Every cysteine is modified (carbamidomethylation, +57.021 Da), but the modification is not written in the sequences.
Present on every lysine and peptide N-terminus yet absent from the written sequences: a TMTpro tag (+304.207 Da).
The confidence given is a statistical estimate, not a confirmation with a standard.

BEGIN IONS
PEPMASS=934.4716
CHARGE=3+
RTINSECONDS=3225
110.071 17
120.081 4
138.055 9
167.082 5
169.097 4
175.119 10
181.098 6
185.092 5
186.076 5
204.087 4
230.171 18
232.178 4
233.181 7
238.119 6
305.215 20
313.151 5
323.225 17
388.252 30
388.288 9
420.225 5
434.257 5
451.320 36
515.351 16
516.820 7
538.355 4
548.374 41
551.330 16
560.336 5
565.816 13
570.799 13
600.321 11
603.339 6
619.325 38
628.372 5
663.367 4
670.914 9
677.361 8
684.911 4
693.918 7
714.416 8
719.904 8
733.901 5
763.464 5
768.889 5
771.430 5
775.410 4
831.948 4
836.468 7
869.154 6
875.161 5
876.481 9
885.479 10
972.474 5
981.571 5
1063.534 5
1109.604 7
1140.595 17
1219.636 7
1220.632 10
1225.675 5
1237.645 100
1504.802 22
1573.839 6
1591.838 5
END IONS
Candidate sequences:
1. T[Phospho]PKDS[Phospho]PGIPPSANAHQLFR (high)
PTMs: phosphorylation on T1 and phosphorylation on S5
Bonds covered: 7 of 18
Neutral mass: 2800.393 Da
Fragment annotation: {"1237.65": "y11", "619.33": "y11^2", "1504.80": "y14", "305.22": "whole tag", "1140.60": "y10", "110.07": "imm H", "570.80": "y10^2", "565.82": "b4^2", "600.32": "b5-H3PO4^2", "885.48": "y7", "175.12": "y1", "1220.63": "y11-NH3", "677.36": "b7-H3PO4^2", "516.82": "b4-H3PO4^2", "1219.64": "y11-H2O", "1109.60": "y18-H3PO4^2", "1573.84": "y15-H3PO4", "167.08": "internal-PS-H2O", "733.90": "b8-H3PO4^2", "771.43": "y6", "185.09": "internal-PS", "120.08": "imm F"}

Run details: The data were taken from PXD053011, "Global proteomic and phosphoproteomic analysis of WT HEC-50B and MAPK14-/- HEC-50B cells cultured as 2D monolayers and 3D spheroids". Organism of origin: Homo sapiens. Conditions of this sample: strain: HEC-50B; material: cells; time: 12 days culture; extract: phosphopeptides (Fe-NTA enrichment); mixed conditions: wild type and MAPK14 knockout, 2D monolayer and 3D spheroid; fraction: 3. Protein cleavage by trypsin. The spectra come from Orbitrap Exploris 480, and fragmentation was by HCD.